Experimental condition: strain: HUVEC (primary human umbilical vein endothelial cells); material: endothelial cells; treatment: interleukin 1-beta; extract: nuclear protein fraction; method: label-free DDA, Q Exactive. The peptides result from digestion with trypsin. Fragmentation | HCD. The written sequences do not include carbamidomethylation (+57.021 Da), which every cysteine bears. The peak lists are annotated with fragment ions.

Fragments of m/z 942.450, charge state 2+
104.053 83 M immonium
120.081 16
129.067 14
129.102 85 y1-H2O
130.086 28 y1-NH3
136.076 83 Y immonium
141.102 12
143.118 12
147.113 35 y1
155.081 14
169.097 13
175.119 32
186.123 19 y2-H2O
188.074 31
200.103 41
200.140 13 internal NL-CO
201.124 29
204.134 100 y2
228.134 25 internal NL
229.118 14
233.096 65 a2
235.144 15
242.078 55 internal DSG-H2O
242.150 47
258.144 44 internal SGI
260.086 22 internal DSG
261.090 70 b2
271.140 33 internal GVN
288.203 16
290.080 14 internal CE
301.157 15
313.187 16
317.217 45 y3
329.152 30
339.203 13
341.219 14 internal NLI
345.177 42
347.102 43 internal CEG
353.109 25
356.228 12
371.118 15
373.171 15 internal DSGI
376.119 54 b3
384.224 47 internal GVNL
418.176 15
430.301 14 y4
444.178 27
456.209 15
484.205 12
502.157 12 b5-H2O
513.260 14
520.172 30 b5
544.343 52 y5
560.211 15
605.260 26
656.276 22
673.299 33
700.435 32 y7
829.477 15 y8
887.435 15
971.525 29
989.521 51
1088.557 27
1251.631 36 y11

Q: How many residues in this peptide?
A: It contains 17 residues.

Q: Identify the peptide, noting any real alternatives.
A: MEDSGIYVCEGVNLIGK, 99%